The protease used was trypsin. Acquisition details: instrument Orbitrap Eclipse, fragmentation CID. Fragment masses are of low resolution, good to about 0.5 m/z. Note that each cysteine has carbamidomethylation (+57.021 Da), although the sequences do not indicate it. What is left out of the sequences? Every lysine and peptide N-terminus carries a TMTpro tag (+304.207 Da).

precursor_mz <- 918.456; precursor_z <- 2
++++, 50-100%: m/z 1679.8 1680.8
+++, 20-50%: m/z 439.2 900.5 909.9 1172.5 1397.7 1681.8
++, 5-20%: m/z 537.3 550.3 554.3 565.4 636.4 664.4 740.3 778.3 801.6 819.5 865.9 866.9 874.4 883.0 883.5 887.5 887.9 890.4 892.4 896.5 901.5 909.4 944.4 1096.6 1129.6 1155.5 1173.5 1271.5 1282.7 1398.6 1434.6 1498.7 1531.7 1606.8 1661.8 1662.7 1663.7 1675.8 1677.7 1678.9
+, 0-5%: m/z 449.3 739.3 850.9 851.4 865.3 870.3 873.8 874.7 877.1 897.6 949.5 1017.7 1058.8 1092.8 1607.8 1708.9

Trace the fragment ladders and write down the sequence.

The precursor at m/z 918.456 with charge 2+ has a neutral mass of 1834.897 Da.

The y-ion series, read from the C-terminus, with a start of 19.018 (water plus a proton):
y? 439.2: +420.2 = a gap, left open
y? 554.3: +115.1 = D
y? 740.3: +186.0 = W
y? 887.5: +147.2 = F
y? 944.4: +56.9 = G
y? 1172.5: +228.1 = a gap, perhaps D + L/I, or E + V, or M + P, or N + N
y? 1271.5: +99.0 = V
y? 1434.6: +163.1 = Y
Gap between the last y ion and the whole peptide (MH+): 401.3 = P with the terminal +304.21

b ladder, starting at 1.007 for a proton, read from the N-terminus:
b2 565.4: +564.4 = a gap, perhaps E + M, or F + L/I, or L/I + M(+15.99), or P + Y, after taking off the terminal +304.21
b3 664.4: +99.0 = V
b4 778.3: +113.9 = N
b5 892.4: +114.1 = N
b6 949.5: +57.1 = G
b7 1096.6: +147.1 = F
b8 1282.7: +186.1 = W
b9 1397.7: +115.0 = D
b10 1498.7: +101.0 = T
b11 1661.8: +163.1 = Y
Difference between MH+ less water and the last b ion: 156.1 = R

Peptide match PYVNNGFWDTYR; calc. mass 1834.896 Da.

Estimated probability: 99%
Assigned peaks: 439.2 -> y3; 554.3 -> y4; 565.4 -> b2; 636.4 -> a3; 664.4 -> b3; 740.3 -> y5; 778.3 -> b4; 870.3 -> y6-17; 874.4 -> b5-18; 887.5 -> y6; 892.4 -> b5; 909.4 -> parent-18(2+); 944.4 -> y7; 949.5 -> b6; 1096.6 -> b7; 1155.5 -> y9-17; 1172.5 -> y9; 1173.5 -> y9 M+1; 1271.5 -> y10; 1282.7 -> b8; 1397.7 -> b9; 1398.6 -> b9 M+1; 1434.6 -> y11; 1498.7 -> b10; 1661.8 -> b11; 1662.7 -> b11 M+1